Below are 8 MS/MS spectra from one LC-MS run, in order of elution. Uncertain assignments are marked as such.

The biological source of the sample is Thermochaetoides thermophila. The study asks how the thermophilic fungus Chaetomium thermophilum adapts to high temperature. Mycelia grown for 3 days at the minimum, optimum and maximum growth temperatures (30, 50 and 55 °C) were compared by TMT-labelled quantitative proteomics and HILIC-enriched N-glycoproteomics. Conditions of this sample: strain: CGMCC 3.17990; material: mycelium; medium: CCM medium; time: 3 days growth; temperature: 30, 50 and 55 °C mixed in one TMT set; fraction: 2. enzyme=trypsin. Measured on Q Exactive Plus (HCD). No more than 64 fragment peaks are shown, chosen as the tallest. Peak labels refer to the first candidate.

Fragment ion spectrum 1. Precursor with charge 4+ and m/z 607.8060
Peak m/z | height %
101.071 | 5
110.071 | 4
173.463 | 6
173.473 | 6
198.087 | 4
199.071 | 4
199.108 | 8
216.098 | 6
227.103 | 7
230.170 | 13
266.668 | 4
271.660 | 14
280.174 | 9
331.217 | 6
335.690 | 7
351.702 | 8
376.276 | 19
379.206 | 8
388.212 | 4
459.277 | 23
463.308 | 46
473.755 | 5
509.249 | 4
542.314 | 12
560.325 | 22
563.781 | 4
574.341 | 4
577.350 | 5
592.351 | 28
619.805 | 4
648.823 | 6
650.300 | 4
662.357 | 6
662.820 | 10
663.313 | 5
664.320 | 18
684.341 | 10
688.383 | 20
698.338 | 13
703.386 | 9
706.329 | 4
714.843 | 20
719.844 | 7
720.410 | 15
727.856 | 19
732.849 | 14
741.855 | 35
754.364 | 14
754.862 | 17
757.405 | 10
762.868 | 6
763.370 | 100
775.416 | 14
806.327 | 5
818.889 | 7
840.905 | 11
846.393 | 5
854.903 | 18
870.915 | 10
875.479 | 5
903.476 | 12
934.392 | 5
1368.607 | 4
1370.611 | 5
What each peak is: 376.276: y1, 463.308: y2, 592.351: y3, 720.410: y4, 563.781: y8²⁺, 664.320: y10²⁺, 714.843: y11²⁺, 763.370: y12²⁺, 870.915: y14²⁺, 331.217: b1, 459.277: b2, 560.325: b3, 688.383: b4, 775.416: b5, 903.476: b6, 574.341: y3-H2O, 703.386: y4-NH3, 351.702: y4-H2O²⁺, 706.329: y11-NH3²⁺, 754.364: y12-H2O²⁺, 754.862: y12-NH3²⁺, 818.889: y13-NH3²⁺, 542.314: b3-H2O, 757.405: b5-H2O, 875.479: a6, 198.087: internal-QS-H2O, 199.108: internal-PT, 216.098: internal-QS, 101.071: immonium Q, 230.170: intact tag
Sequence: [+229.1629]-TQTQSQPTNSASPEQESK[+229.1629] with a sodium ion in place of a proton (+21.982 Da); the site is not settled
Match confidence: 0.90
Source protein: Cytochrome oxidase c assembly-domain-containing protein (CTHT_0044980, G0S990)

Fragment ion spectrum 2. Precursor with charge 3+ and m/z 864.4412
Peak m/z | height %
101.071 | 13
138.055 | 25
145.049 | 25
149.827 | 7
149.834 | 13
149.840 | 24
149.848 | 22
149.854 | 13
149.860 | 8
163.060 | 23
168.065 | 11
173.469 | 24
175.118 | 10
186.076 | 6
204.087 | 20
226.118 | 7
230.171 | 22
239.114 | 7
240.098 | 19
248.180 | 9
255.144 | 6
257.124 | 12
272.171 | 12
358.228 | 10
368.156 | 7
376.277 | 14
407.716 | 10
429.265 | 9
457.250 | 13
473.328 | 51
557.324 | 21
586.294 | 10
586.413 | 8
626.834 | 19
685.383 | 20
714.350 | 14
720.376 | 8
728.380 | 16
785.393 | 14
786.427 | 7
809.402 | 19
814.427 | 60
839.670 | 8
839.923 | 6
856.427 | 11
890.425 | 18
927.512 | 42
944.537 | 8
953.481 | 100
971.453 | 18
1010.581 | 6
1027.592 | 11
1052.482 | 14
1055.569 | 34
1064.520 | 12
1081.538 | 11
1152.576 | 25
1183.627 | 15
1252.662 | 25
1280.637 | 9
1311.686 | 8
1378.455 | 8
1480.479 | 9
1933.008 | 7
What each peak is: 175.118: y1, 272.171: y2, 457.250: y4, 586.294: y5, 714.350: y6, 785.393: y7, 856.427: y8, 953.481: y9, 1081.538: y10, 1152.576: y11, 1280.637: y12, 358.228: b1, 429.265: b2, 557.324: b3, 685.383: b4, 814.427: b5, 927.512: b6, 1055.569: b7, 1183.627: b8, 1311.686: b9, 255.144: y2-NH3, 1064.520: y10-NH3, 786.427: a5, 226.118: internal-QP, 257.124: internal-QQ, 101.071: immonium Q, 230.171: intact tag
Sequence: [+229.1629]-QAQQELQQQQAQPAAQQ[+0.9840]GQPR
Match confidence: 0.95
Monoisotopic mass: 2590.3051 Da
Precursor mass error: -1.3 ppm
Source protein: ATP-dependent RNA helicase DHH1 (CTHT_0018310, G0S2S5)

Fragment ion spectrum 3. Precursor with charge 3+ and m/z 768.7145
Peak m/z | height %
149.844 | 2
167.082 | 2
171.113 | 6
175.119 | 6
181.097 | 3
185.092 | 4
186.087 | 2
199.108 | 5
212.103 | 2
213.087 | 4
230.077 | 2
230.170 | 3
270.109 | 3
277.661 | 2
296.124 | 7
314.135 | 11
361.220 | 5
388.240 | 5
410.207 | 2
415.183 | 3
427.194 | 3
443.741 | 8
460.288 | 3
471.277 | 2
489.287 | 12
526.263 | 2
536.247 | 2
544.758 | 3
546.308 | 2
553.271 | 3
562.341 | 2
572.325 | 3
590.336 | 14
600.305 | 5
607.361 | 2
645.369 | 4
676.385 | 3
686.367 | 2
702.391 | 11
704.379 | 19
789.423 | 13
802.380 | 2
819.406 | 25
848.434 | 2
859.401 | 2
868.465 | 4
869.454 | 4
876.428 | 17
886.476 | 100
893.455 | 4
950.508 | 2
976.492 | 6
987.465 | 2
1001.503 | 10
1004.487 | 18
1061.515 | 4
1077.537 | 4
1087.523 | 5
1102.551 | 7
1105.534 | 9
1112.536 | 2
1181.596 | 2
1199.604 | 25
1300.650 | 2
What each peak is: 175.119: y1, 361.220: y3, 460.288: y4, 645.369: y6, 702.391: y7, 789.423: y8, 886.476: y9, 443.741: y9²⁺, 1001.503: y10, 1102.551: y11, 1199.604: y12, 600.305: y12²⁺, 1300.650: y13, 388.240: b2, 489.287: b3, 590.336: b4, 704.379: b5, 819.406: b6, 876.428: b7, 1004.487: b8, 1105.534: b9, 868.465: y9-H2O, 869.454: y9-NH3, 1181.596: y12-H2O, 471.277: b3-H2O, 572.325: b4-H2O, 686.367: b5-H2O, 802.380: b6-NH3, 859.401: b7-NH3, 987.465: b8-NH3, 1087.523: b9-H2O, 562.341: a4, 676.385: a5, 848.434: a7, 976.492: a8, 1077.537: a9, 167.082: internal-PS-H2O, 171.113: internal-TP-CO, 181.097: internal-TP-H2O, 185.092: internal-PS, 186.087: internal-GQ, 199.108: internal-TP, 213.087: internal-DP, 230.077: internal-NN[+0.9840], 296.124: internal-PTD-H2O, 314.135: internal-PTD, 415.183: internal-TPTD, 427.194: internal-PSGGQ, 526.263: internal-PSGGQV, 230.170: intact tag
Sequence: [+229.1629]-GTTTNN[+0.9840]GQTPTDPSGGQVSVR
Match confidence: 0.99
Monoisotopic mass: 2303.1192 Da
Precursor mass error: +1.1 ppm
Source protein: Pumilio domain-containing protein (CTHT_0002090, G0RZ87)

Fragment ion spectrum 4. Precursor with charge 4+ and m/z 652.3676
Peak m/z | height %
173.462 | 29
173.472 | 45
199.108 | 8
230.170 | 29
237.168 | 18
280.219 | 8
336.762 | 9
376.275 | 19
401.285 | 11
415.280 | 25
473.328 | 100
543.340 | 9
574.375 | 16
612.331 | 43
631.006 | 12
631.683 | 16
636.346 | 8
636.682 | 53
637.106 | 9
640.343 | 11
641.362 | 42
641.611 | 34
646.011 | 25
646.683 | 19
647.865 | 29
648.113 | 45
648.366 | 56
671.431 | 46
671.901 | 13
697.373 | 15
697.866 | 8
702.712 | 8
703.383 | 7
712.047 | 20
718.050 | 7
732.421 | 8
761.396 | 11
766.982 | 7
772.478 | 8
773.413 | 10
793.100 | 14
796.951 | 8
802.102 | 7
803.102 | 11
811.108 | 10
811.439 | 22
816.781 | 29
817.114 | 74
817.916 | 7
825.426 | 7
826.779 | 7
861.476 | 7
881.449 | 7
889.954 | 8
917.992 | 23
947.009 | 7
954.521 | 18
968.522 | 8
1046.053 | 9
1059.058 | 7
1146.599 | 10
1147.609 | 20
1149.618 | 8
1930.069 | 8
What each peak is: -
Sequence: no peptide assigned

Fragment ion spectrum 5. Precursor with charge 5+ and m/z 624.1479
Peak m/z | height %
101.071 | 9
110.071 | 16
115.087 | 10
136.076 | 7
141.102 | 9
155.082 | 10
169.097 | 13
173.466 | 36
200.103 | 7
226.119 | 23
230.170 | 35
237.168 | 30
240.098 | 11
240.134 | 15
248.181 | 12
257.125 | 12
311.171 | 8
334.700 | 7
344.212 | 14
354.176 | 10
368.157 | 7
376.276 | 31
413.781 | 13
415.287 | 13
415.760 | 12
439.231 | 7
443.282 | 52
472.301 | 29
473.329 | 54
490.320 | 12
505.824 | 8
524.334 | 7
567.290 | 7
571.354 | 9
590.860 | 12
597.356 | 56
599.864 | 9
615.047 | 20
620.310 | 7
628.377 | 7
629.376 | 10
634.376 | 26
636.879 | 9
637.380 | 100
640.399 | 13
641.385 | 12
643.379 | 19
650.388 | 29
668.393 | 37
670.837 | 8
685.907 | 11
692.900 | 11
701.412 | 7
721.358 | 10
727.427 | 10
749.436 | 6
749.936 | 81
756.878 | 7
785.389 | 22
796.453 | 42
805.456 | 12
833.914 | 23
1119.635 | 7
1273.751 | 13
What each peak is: 376.276: y1, 524.334: y4²⁺, 1273.751: y6, 637.380: y6²⁺, 701.412: y7²⁺, 749.936: y8²⁺, 344.212: b1, 443.282: b2, 597.356: b4, 668.393: b5, 796.453: b6, 628.377: y6-H2O²⁺, 692.900: y7-NH3²⁺, 805.456: y9-NH3²⁺, 650.388: b5-H2O, 415.287: a2, 640.399: a5, 141.102: internal-PA-CO, 155.082: internal-PG, 169.097: internal-PA, 200.103: internal-AQ, 226.119: internal-QP, 240.134: internal-PAA, 257.125: internal-QQ, 311.171: internal-PAAA, 354.176: internal-QQP, 439.231: internal-PAAAQ, 567.290: internal-PAAAQQ, 101.071: immonium Q, 230.170: intact tag
Sequence: [+229.1629]-NVPGAQPAAAQQQQPQPEE[+57.0215]QK[+229.1629]K[+229.1629]
Match confidence: 0.35
Alternative assignments: [+229.1629]-NVPGAQPAAAQQQQPQPE[+57.0215]EQK[+229.1629]K[+229.1629] 0.05

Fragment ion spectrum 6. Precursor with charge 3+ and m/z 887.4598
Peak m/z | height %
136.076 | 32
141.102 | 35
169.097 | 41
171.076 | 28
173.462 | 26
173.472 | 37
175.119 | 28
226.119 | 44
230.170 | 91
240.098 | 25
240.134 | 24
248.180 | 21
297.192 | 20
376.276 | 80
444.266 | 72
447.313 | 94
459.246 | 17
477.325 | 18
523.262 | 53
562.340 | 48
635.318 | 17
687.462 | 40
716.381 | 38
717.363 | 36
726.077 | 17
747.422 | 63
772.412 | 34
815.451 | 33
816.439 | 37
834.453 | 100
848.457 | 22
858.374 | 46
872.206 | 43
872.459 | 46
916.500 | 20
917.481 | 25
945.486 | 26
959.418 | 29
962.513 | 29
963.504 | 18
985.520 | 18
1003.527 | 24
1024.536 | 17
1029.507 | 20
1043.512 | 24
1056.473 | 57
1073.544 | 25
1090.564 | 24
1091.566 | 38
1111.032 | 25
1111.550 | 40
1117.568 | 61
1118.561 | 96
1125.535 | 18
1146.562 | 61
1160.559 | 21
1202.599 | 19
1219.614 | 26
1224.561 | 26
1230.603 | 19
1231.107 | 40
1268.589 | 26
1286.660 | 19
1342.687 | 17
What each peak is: 376.276: y1, 447.313: y2, 562.340: y3, 747.422: y5, 834.453: y6, 962.513: y7, 1090.564: y8, 1219.614: y9, 444.266: b2, 716.381: b5, 815.451: b6, 916.500: b7, 1003.527: b8, 1117.568: b9, 1342.687: b12, 816.439: y6-H2O, 945.486: y7-NH3, 1073.544: y8-NH3, 1202.599: y9-NH3, 985.520: b8-H2O, 226.119: internal-PAG, 230.170: intact tag
Sequence: [+229.1629]-VN[+0.9840]GTNVTSNPAGVQ[+0.9840]QQSGQDAK[+229.1629]
Match confidence: 0.40
Alternative assignments: [+229.1629]-VN[+0.9840]GTNVTSNPAGVQQ[+0.9840]QSGQDAK[+229.1629] 0.35; [+229.1629]-VN[+0.9840]GTNVTSNPAGVQQQSGQDAK[+229.1629] picked at isotope +1 0.15
Source protein: Cation-transporting ATPase-like protein (CTHT_0032200, G0S4Z4)

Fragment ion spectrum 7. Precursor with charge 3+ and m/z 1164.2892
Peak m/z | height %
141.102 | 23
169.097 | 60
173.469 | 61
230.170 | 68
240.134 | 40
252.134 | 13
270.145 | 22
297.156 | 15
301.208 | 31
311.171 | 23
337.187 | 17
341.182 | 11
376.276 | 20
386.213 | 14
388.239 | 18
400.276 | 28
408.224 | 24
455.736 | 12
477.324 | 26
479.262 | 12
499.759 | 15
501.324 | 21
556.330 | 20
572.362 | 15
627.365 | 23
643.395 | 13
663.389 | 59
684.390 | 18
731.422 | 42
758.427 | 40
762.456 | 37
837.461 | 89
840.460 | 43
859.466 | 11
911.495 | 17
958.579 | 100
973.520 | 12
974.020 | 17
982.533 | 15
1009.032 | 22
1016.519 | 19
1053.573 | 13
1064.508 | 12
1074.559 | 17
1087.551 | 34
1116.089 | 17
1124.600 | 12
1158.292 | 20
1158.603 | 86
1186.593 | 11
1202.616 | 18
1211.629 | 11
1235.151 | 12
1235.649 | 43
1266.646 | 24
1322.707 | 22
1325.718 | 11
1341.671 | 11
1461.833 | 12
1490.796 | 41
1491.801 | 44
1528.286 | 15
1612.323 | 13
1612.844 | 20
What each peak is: 376.276: y1, 477.324: y2, 663.389: y4, 762.456: y5, 958.579: y7, 301.208: b1, 400.276: b2, 501.324: b3, 572.362: b4, 643.395: b5, 758.427: b6, 859.466: b7, 1461.833: b11, 731.422: b11²⁺, 837.461: b13²⁺, 973.520: b16²⁺, 1009.032: b17²⁺, 1074.559: b18²⁺, 1202.616: b20²⁺, 1266.646: b21²⁺, 1325.718: y10-NH3, 627.365: internal-GK[+229.1629]PN[+0.9840], 230.170: intact tag, 974.020: b16²⁺ 13C
Sequence: [+229.1629]-AVTAADTTSGK[+229.1629]PN[+0.9840]GSQAMQQQPVVGETK[+229.1629] picked at isotope +1
Match confidence: 0.90
Monoisotopic mass: 3488.8389 Da
Source protein: Uncharacterized protein (CTHT_0011430, G0S0W0)

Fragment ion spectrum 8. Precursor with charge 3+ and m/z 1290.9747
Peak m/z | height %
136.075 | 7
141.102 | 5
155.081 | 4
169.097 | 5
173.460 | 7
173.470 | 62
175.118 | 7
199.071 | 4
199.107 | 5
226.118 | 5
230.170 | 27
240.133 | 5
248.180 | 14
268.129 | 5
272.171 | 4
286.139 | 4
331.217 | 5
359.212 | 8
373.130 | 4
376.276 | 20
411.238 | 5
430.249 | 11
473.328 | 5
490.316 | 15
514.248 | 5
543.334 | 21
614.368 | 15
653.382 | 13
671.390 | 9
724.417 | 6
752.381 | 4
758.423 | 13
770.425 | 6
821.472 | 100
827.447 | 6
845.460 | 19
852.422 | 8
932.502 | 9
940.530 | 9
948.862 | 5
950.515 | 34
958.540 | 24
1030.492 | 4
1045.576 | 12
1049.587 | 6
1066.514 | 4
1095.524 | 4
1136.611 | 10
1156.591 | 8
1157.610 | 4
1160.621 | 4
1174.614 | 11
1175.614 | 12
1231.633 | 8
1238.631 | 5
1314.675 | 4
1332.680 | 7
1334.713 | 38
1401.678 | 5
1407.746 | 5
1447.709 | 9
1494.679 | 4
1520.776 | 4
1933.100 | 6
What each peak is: 376.276: y1, 490.316: y2, 653.382: y3, 724.417: y4, 821.472: y5, 411.238: y5²⁺, 950.515: y6, 1049.587: y7, 1136.611: y8, 1334.713: y10, 1520.776: y12, 359.212: b1, 430.249: b2, 543.334: b3, 614.368: b4, 671.390: b5, 758.423: b6, 845.460: b7, 958.540: b8, 1045.576: b9, 1174.614: b10, 1231.633: b11, 1332.680: b12, 1447.709: b13, 932.502: y6-H2O, 752.381: y12-NH3²⁺, 827.447: b7-H2O, 940.530: b8-H2O, 1314.675: b12-H2O, 331.217: a1, 141.102: internal-AP-CO, 169.097: internal-AP, 199.107: internal-PT, 268.129: internal-PTS-H2O, 286.139: internal-PTS, 514.248: internal-PTSVE, 136.075: immonium Y, 230.170: intact tag, 1175.614: b10 13C
Sequence: [+229.1629]-EAIAGSSISEGTN[+0.9840]GQAVTSDTAADAPTSVEPAYNK[+229.1629] picked at isotope +2
Match confidence: 0.85
Monoisotopic mass: 3867.8904 Da
Source protein: Uncharacterized protein (CTHT_0001800, G0RZ59)